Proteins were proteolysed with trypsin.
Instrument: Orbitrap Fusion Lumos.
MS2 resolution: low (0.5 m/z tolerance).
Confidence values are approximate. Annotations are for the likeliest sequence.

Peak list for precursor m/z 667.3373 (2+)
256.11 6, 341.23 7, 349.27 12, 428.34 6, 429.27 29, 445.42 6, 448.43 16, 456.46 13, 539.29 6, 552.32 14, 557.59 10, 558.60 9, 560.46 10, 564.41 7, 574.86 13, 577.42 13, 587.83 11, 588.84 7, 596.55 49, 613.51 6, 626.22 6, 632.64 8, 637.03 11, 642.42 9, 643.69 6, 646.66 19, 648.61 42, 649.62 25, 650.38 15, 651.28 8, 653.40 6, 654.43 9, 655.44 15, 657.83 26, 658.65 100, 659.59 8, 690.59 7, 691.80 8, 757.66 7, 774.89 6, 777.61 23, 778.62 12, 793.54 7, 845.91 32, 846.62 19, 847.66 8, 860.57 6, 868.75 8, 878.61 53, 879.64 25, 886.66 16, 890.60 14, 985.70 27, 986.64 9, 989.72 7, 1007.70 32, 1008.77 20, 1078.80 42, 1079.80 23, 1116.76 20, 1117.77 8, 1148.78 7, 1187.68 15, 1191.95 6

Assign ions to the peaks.
* 349.27 = y3
* 448.43 = y4
* 577.42 = y5
* 648.61 = y6
* 777.61 = y7
* 878.61 = y8
* 1007.70 = y9
* 1078.80 = y10
* 1191.95 = y11
* 596.55 = y11++
* 456.46 = b5
* 557.59 = b6
* 757.66 = b8
* 886.66 = b9
* 985.70 = b10
* 1116.76 = b11
* 1187.68 = b12
* 560.46 = y5-NH3
* 860.57 = y8-H2O
* 989.72 = y9-H2O
* 428.34 = a5
* 658.65 = precursor-H2O++
* 778.62 = y7 isotope
* 879.64 = y8 isotope
* 986.64 = b10 isotope
* 1008.77 = y9 isotope
* 1079.80 = y10 isotope
* 1117.77 = b11 isotope

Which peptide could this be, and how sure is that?
AAIAETEAEVMAK
Match confidence: firm, 99%

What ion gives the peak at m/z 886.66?
Ion: b9. m/z: 886.66. Corresponds to the first 9 residues (AAIAETEAE), charge 1+.

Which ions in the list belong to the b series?
b5, b6, b8, b9, b10, b11 and b12.